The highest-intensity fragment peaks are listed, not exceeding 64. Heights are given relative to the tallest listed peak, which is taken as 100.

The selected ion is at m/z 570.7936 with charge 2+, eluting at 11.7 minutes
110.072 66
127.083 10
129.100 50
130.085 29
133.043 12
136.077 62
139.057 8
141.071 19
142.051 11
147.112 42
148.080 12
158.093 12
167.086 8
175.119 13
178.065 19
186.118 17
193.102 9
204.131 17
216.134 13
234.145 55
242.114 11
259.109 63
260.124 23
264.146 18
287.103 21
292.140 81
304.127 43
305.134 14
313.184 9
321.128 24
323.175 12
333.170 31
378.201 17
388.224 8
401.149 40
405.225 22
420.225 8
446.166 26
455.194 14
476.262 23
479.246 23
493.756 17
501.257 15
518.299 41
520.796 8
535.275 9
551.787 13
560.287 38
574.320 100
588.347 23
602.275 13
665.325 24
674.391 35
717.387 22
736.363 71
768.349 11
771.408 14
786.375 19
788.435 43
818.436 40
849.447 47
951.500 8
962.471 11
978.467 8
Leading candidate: [Delta:H(2)C(2)]-AGHIAWTSSGK (moderate)
Fragment matches: 147.11 = y1+, 204.13 = y2+, 378.20 = y4+, 479.25 = y5+, 665.33 = y6+, 333.17 = y6++, 736.36 = y7+, 849.45 = y8+, 493.76 = y9++, 292.14 = b3+, 405.23 = b4+, 476.26 = b5+, 130.09 = y1-NH3+, 264.15 = a3+, 110.07 = Imm-H

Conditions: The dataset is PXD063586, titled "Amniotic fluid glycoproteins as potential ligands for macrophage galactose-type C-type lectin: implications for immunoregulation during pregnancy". Biological source: Homo sapiens. The study tests whether human amniotic fluid glycoproteins bind the macrophage galactose-type C-type lectin (MGL, CLEC10A), a possible immunoregulatory route during pregnancy. Amniotic fluid proteins were isolated by MGL pull-down and by the GalNAc-binding lectins WFL and VVL, and identified by LC-MS/MS. MGL-isolated proteins were also separated by gel into fractions. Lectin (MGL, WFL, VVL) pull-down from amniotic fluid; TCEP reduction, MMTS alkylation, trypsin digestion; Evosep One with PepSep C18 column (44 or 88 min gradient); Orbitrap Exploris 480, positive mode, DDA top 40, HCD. Sample conditions: material: amniotic fluid. The proteins had been digested by trypsin. The spectra were recorded on Orbitrap Exploris 480.